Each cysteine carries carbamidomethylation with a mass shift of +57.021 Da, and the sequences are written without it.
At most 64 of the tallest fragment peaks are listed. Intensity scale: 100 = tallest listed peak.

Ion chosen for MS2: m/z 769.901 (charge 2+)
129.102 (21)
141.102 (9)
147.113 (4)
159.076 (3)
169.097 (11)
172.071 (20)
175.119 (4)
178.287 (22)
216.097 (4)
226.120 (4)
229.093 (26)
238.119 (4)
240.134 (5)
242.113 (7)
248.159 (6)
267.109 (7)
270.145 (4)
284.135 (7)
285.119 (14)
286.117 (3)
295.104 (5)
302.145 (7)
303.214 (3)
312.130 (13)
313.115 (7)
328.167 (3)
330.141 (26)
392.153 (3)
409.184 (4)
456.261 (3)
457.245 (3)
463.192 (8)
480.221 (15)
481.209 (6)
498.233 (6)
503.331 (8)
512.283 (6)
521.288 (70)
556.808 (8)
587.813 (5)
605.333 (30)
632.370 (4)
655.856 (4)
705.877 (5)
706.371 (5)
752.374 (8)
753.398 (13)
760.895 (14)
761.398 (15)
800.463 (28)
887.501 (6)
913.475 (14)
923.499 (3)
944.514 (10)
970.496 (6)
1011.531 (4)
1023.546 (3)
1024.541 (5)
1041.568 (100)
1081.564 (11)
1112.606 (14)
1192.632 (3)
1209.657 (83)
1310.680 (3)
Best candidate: NGGTPAPGSPAESLRK
Confidence in the match: 0.99
Modified residues: none
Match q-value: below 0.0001
From protein: Tudor domain-containing protein 7 (Tdrd7, Q8K1H1)
Peak assignments: 129.102 [y1-H2O], 141.102 [internal PA-CO], 147.113 [y1], 159.076 [internal GT], 169.097 [internal PA], 172.071 [b2], 216.097 [internal GGT], 226.120 [internal APG], 229.093 [b3], 242.113 [internal PGS], 270.145 [internal TPA], 302.145 [a4], 303.214 [y2], 312.130 [b4-H2O], 313.115 [b4-NH3], 330.141 [b4], 409.184 [b5-H2O], 480.221 [b6-H2O], 481.209 [b6-NH3], 498.233 [b6], 503.331 [y4], 512.283 [y10-H2O(2+)], 521.288 [y10(2+)], 556.808 [y11(2+)], 605.333 [y12(2+)], 632.370 [y5], 655.856 [y13(2+)], 760.895 [precursor-H2O(2+)], 761.398 [precursor-H2O(2+) 13C], 800.463 [y7], 887.501 [y8], 944.514 [y9], 1024.541 [y10-NH3], 1041.568 [y10], 1112.606 [y11], 1192.632 [y12-NH3], 1209.657 [y12]

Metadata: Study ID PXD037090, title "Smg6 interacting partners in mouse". The sample analysed here came from Mus musculus. Recorded for this sample: material: chromatoid body from testis; genotype: Smg6 germ-cell conditional knockout (Ngn3-Cre); extract: DDX4 immunoprecipitation (chromatoid body isolation). Peptides were generated by digestion with trypsin. Acquisition details: instrument LTQ Orbitrap Elite, fragmentation HCD.